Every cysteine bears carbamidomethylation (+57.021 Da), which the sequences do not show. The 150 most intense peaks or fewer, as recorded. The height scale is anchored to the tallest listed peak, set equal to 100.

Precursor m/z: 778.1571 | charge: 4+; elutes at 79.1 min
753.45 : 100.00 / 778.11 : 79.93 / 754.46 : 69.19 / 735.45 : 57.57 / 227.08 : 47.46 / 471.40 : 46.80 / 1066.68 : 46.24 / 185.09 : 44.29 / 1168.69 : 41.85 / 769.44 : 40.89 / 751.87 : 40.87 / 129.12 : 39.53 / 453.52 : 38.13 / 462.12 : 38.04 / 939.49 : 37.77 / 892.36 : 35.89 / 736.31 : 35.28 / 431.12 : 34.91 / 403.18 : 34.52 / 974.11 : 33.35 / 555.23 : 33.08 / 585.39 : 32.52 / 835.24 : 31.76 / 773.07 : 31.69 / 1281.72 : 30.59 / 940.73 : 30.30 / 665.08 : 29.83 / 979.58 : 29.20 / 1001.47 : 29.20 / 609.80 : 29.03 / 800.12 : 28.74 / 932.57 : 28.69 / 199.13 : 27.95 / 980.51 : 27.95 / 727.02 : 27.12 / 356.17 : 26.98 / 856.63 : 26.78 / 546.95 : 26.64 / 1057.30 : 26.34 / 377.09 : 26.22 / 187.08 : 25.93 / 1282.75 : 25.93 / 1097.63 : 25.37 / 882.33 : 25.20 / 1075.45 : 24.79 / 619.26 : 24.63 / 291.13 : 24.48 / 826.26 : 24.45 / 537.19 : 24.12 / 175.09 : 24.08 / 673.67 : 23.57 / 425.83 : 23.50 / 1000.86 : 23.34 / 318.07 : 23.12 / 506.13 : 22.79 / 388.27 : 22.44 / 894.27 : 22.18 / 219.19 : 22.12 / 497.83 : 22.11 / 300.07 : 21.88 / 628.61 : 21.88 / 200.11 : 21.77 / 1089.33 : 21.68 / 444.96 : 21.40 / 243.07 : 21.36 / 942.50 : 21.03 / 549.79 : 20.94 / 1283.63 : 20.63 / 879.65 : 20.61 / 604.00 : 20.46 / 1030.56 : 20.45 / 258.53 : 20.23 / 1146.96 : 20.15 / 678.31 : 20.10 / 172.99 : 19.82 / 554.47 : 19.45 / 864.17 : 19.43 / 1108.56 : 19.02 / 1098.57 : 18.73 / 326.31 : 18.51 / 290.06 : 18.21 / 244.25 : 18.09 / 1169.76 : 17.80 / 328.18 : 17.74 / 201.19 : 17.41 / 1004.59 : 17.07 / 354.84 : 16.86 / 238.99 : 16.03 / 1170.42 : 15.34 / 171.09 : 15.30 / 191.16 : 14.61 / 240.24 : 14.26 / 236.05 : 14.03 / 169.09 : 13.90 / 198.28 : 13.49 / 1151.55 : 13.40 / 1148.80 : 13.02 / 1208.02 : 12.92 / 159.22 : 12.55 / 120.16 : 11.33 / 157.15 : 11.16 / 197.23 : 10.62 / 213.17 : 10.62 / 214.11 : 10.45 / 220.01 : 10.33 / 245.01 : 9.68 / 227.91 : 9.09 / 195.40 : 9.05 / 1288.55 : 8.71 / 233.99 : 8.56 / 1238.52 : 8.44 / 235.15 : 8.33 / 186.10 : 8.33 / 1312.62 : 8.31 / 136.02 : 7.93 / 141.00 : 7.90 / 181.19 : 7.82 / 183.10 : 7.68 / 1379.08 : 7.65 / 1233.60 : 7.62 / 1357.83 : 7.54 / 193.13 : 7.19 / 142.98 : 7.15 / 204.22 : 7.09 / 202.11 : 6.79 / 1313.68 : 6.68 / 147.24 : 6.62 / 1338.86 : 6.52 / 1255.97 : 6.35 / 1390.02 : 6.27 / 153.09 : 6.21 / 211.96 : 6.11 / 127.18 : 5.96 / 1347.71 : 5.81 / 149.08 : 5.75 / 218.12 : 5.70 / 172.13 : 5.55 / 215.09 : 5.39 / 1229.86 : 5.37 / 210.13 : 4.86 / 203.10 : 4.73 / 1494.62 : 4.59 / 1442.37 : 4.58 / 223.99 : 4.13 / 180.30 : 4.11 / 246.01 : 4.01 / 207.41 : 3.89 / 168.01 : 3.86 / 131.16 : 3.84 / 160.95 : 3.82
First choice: WIPSAATSPDTQTAGRAGATAHAIAAFLVEK, 90%
PTMs: none
Molecular formula: C138H217N39O43
Calculated monoisotopic mass: 3108.5992 Da
Precursor mass error: +0.0 ppm
Intensity explained: 8%
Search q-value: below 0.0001
Neutral mass: 3108.599 Da
Peak labels:
ion	m/z
y1	147.24
y15(2+)	735.45
y23(2+)	1148.80
b2	300.07
b5	555.23
b17(2+)	856.63
y1-H2O	129.12
y25-H2O(2+)	1233.60
y18(3+) or y11(2+)	585.39
b26(2+) or b12-NH3	1238.52
imm(F)	120.16

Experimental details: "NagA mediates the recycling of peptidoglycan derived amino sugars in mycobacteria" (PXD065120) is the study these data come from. Sample organism: Mycolicibacterium smegmatis. Sample conditions: material: whole cells; medium: Middlebrook 7H9; time: mid-exponential phase (OD600 0.8); genotype: nagA deletion mutant. Proteolysis: trypsin. The mass spectrometer used for acquisition was Orbitrap Fusion. The fragment scans are low resolution (about ±0.5 m/z).